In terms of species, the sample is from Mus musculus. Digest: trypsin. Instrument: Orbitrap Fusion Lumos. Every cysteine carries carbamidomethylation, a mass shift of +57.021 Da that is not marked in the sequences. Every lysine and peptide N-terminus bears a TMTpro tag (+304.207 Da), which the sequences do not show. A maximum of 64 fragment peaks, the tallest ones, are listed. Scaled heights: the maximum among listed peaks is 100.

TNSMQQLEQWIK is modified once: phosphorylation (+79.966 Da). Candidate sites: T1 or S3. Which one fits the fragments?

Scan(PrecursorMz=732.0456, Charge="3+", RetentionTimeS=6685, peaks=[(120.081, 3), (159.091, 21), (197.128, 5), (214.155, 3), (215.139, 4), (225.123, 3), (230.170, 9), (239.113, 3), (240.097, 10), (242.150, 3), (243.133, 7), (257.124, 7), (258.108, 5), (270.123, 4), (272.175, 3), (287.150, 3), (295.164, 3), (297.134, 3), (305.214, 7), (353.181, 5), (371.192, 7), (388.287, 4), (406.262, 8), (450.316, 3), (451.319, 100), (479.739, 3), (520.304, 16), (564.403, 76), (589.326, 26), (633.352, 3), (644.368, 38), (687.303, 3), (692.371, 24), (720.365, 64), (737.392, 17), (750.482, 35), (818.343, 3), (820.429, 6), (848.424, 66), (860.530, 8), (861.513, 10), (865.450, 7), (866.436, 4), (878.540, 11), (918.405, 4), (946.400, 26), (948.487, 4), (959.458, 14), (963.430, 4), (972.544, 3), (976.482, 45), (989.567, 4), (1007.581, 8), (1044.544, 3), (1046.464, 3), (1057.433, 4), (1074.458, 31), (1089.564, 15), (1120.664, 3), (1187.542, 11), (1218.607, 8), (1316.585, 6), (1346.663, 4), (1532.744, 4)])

ion(s): b1 at 406.262 and b2 at 520.304 | fits: S3 | does not fit: T1. site: S3 | peptide: TNS(ph)MQQLEQWIK.

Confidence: near certain
Assigned peaks: 451.319: y1; 564.403: y2; 848.424: b5-H3PO4; 720.365: b4-H3PO4; 976.482: b6-H3PO4; 750.482: y3; 1074.458: b6; 946.400: b5; 589.326: b3-H3PO4; 159.091: Imm-W; 520.304: b2; 1089.564: b7-H3PO4; 1187.542: b7; 878.540: y4; 861.513: y4-NH3; 240.097: internal-EQ-H2O; 860.530: y4-H2O; 1218.607: b8-H3PO4; 1007.581: y5; 406.262: b1; 257.124: internal-QQ; 305.214: cleaved tag; 371.192: internal-QLE; 243.133: internal-LE; 1316.585: b8; 353.181: internal-QLE-H2O; 258.108: internal-EQ; 1057.433: b6-NH3; 1346.663: b9-H3PO4; 918.405: a5; 1532.744: b10-H3PO4; 215.139: internal-LE-CO; 989.567: y5-H2O; 225.123: internal-LE-H2O; 687.303: b3; 214.155: internal-QL-CO; 242.150: internal-QL; 1120.664: y6; 818.343: b4; 1046.464: a6